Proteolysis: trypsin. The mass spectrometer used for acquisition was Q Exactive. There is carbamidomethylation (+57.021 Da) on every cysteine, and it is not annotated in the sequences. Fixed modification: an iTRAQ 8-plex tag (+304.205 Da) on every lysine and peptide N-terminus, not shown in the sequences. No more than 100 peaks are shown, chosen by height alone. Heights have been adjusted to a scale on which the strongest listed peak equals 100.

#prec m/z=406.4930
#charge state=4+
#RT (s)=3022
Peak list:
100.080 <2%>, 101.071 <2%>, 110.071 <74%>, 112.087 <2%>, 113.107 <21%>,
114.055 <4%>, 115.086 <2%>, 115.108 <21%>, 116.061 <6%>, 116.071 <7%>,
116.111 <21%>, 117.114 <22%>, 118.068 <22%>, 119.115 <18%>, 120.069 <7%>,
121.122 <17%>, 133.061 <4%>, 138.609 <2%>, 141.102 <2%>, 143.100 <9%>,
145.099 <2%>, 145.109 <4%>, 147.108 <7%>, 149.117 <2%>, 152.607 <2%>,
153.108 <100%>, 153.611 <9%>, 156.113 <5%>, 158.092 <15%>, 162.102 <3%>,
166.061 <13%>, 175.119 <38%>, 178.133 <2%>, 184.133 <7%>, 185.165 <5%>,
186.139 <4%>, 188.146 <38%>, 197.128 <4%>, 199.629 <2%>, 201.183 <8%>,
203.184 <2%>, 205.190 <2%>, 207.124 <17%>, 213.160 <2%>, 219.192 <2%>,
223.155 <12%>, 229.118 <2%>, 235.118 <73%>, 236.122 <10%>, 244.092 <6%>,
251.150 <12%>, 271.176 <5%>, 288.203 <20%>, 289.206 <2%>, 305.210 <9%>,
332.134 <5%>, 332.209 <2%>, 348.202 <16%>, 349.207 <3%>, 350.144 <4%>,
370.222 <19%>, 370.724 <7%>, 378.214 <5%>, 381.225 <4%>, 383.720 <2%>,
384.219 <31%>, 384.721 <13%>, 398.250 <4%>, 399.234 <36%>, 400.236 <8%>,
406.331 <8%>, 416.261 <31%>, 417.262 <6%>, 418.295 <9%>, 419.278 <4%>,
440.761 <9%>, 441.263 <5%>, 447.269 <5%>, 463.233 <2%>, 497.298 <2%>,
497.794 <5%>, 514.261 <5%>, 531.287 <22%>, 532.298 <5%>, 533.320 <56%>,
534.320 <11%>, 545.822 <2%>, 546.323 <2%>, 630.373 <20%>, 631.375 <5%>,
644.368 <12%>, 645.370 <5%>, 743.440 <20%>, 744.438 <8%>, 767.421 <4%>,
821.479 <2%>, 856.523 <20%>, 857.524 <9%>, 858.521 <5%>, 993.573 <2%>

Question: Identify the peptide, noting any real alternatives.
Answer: LDPHLVLDQLR
Confidence: 99%

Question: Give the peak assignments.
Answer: [(110.071, "imm. H"), (235.118, "int(PH)"), (533.320, "b(2)"), (175.119, "y(1)"), (399.234, "y(3)-NH3"), (384.219, "b(4)^2+"), (416.261, "y(3)"), (117.114, "reporter"), (531.287, "y(4)"), (116.111, "reporter"), (113.107, "reporter"), (115.108, "reporter"), (288.203, "y(2)"), (856.523, "y(7)"), (743.440, "y(6)"), (630.373, "b(3)"), (119.115, "reporter"), (121.122, "reporter"), (207.124, "int(PH-CO)"), (348.202, "int(PHL)"), (158.092, "y(1)-NH3"), (384.721, "b(4)^2+ isotope"), (223.155, "int(HL-CO)"), (251.150, "int(HL)"), (644.368, "y(5)"), (534.320, "b(2) isotope"), (236.122, "int(PH) isotope"), (418.295, "b(1)"), (305.210, "intact tag"), (857.524, "y(7) isotope"), (440.761, "b(5)^2+"), (744.438, "y(6) isotope"), (400.236, "y(3)-NH3 isotope"), (244.092, "int(DQ)"), (417.262, "y(3) isotope"), (645.370, "y(5) isotope"), (447.269, "int(PHLV)"), (858.521, "y(7) 2nd isotope"), (271.176, "y(2)-NH3"), (631.375, "b(3) isotope"), (441.263, "b(5)^2+ isotope"), (185.165, "int(LV-CO)"), (514.261, "y(4)-NH3"), (767.421, "b(4)"), (398.250, "y(3)-H2O"), (350.144, "int(DPH)"), (349.207, "int(PHL) isotope"), (546.323, "y(9)^2+ isotope"), (229.118, "int(LD)"), (289.206, "y(2) isotope"), (112.087, "imm. R-NH3"), (213.160, "int(LV)"), (993.573, "y(8)"), (101.071, "imm. Q"), (497.298, "y(8)^2+"), (545.822, "y(9)^2+")]

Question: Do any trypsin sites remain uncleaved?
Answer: No missed cleavages.

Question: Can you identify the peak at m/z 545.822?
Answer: The peak at m/z 545.822 comes from y(9)^2+, that is, the last 9 residues (PHLVLDQLR), charge 2+.

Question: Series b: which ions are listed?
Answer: b1, b2, b3, b4 and b5.